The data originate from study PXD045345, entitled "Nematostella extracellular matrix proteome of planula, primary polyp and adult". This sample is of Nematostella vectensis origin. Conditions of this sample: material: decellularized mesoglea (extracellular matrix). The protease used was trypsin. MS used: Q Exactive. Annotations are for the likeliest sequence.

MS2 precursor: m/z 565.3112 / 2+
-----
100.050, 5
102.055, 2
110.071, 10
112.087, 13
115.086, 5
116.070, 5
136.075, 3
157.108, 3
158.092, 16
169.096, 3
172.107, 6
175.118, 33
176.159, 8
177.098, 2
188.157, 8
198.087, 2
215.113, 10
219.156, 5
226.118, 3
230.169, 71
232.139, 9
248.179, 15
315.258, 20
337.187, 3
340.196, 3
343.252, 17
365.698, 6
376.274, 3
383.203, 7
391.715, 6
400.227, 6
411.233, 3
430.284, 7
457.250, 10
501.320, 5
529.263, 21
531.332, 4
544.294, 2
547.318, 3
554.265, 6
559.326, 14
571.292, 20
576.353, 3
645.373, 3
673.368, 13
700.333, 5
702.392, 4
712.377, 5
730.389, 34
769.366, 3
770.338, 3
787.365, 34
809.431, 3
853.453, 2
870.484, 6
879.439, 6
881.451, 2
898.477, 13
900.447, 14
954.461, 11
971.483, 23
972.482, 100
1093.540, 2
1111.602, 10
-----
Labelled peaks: 102.055 = immonium E; 112.087 = immonium R-NH3; 157.108 = y1-H2O; 158.092 = y1-NH3; 169.096 = int PA; 175.118 = y1; 215.113 = y2-NH3; 226.118 = int GPA; 230.169 = tag ion; 232.139 = y2; 315.258 = a1; 343.252 = b1; 383.203 = y4-NH3; 400.227 = y4; 430.284 = b2; 457.250 = y5; 531.332 = a3; 554.265 = y6-NH3; 559.326 = b3; 571.292 = y6; 645.373 = a4; 673.368 = b4; 700.333 = y7; 702.392 = a5; 712.377 = b5-H2O; 730.389 = b5; 770.338 = y8-NH3; 787.365 = y8; 809.431 = b6-H2O; 870.484 = a7; 881.451 = b7-NH3; 898.477 = b7
Best hit: (tmt)-ISENGPAGR
Probability: 99%
Runners-up: -
PTMs: a TMT 6/10/11-plex tag on the N-terminus
Elemental formula: C44[13C]4H81N14[15N]O16
Theoretical neutral mass: 1128.6090 Da
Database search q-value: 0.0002
Precursor neutral mass: 1128.608 Da